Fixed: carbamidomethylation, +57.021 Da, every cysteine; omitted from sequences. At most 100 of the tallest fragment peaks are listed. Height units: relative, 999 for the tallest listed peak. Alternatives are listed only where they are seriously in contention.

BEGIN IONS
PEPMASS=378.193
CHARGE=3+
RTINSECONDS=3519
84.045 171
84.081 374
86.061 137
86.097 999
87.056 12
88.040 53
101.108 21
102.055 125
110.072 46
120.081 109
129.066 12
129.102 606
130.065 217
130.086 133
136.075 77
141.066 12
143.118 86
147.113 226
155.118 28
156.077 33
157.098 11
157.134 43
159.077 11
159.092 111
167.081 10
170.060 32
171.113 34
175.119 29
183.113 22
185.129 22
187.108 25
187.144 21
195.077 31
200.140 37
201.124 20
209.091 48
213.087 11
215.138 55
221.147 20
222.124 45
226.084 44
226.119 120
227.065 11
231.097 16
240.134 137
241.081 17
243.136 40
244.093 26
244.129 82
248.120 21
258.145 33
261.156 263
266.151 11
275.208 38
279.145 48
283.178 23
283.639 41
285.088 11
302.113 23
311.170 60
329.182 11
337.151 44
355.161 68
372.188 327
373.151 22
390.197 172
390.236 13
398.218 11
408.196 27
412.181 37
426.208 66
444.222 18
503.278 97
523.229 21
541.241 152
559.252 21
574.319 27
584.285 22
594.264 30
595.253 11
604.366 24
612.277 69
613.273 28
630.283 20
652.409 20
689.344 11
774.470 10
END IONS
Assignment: EKWDALENK
How sure: 99%
Close rivals: nothing close
Molecular formula: C50H77N13O17 | Calculated monoisotopic mass: 1131.5560 Da | Explained intensity: 70% | Cleavages seen: 7 of 8 | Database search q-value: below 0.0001 | Precursor neutral mass: 1131.557 Da | Stretches of unproven order: E1-K2
Annotated peaks:
- y(1), 147.113
- y(2), 261.156
- y(3), 390.197
- y(4), 503.278
- y(5), 574.319
- y(6), 689.344
- b(2), 258.145
- b(3), 444.222
- b(4), 559.252
- b(5), 630.283
- b(6)(2+), 372.188
- y(1)-18, 129.102
- y(1)-17, 130.086
- y(2)-17, 244.129
- y(4)-18(2+), 243.136
- y(5)-17(2+), 279.145
- b(2)-18, 240.134
- b(3)-18, 426.208
- b(4)-18, 541.241
- b(5)-18, 612.277
- b(5)-17, 613.273
- a(1), 102.055
- int AL-28, 157.134
- int AL, 185.129
- int EN-18, 226.084
- int EN, 244.093
- int WD, 302.113
- int WDA, 373.151
- immonium E-18, 84.045
- immonium K-17, 84.081
- immonium L/I, 86.097
- immonium N, 87.056
- immonium D, 88.040
- immonium K, 101.108
- immonium W, 159.092

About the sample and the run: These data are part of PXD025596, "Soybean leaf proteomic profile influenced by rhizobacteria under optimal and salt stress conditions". Species of origin: Glycine max. Sample details: material: leaf; setting: growth chamber, vermiculite; time: 28 days after planting. Digestion was done with trypsin. The experiment used Q Exactive HF as its mass spectrometer.